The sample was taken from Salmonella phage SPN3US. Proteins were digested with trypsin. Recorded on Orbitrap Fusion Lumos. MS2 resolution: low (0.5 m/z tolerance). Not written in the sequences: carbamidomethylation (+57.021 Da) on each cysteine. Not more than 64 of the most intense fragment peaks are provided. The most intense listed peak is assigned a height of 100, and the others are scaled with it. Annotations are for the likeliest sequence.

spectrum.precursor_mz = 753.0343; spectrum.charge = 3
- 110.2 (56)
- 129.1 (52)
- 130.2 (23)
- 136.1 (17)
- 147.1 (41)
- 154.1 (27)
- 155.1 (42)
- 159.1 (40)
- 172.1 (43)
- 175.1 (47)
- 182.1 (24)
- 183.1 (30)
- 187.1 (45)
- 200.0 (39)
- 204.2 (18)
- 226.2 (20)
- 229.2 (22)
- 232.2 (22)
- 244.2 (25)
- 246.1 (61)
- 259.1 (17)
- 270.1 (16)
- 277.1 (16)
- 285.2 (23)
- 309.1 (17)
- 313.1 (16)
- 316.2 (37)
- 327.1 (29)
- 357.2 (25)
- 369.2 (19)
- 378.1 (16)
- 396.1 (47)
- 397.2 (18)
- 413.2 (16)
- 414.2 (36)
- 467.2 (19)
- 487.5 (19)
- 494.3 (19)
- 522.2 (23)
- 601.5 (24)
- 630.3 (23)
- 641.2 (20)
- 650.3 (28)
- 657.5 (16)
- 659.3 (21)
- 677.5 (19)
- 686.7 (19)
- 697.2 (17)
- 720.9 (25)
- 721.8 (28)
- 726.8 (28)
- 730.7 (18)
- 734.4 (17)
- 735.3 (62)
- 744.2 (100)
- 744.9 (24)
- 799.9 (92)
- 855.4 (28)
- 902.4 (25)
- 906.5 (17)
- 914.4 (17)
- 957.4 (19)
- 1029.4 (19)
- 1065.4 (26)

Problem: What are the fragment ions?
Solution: y1 147.1 | y2 246.1 | y4 522.2 | y5 650.3 | y7 902.4 | y13(2+) 799.9 | y16(2+) 957.4 | y18(2+) 1029.4 | b2 200.0 | b7 659.3 | y1-H2O 129.1 | y3-H2O 357.2 | b2-H2O 182.1 | b3-NH3 270.1 | b4-NH3 327.1 | b7-H2O 641.2 | a2 172.1 | a3 259.1 | y11(2+) or y18(3+) 686.7 | y15(2+) or a10 914.4 | y8 or y19(2+) 1065.4 | imm. H 110.2 | imm. Y 136.1

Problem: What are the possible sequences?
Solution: QASGSVEPEGIHYHDKFEVK
Estimated probability: 99%

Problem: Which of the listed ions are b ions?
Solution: b2 and b7.